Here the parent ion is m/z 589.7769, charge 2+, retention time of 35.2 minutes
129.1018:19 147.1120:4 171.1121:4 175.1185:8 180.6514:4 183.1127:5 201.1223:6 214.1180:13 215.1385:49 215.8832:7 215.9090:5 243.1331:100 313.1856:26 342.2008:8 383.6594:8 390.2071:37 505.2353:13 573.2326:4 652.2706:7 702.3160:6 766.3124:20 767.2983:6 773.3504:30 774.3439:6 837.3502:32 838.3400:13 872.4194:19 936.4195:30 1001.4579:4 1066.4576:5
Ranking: {"IEVANM(ox)DGTGR": "99%"}
Modified residues: oxidation on M6; Elemental formula: C46H79N15O19S; Calculated monoisotopic mass: 1177.5397 Da; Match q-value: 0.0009; Source protein: Prolow-density lipoprotein receptor-related protein 1 (Lrp1, A0A2B4SF45); Protein's organism: Stylophora pistillata; Precursor neutral mass: 1177.539 Da; Order taken from the database: I1-E2, G8-G10
Matched peaks:
| m/z | ion |
|---|---|
| 243.1331 | b2 |
| 215.1385 | a2 |
| 390.2071 | y4 |
| 837.3502 | y8 |
| 936.4195 | y9 |
| 773.3504 | y8-CH4SO |
| 766.3124 | y7 |
| 872.4194 | y9-CH4SO |
| 505.2353 | y5 |
| 175.1185 | y1 |
| 383.6594 | y7²⁺ |
| 342.2008 | b3 |
| 652.2706 | y6 |
| 702.3160 | y7-CH4SO |
| 1001.4579 | y10-CH4SO |
| 171.1121 | int(VA) |

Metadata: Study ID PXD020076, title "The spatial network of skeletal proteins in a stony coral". Derived from Stylophora pistillata. Recorded for this sample: material: skeleton (cleaned skeletal powder); treatment: BS3 cross-linking; extract: EDTA-soluble skeletal organic matrix. The digestion used trypsin. Data were collected on Q Exactive HF.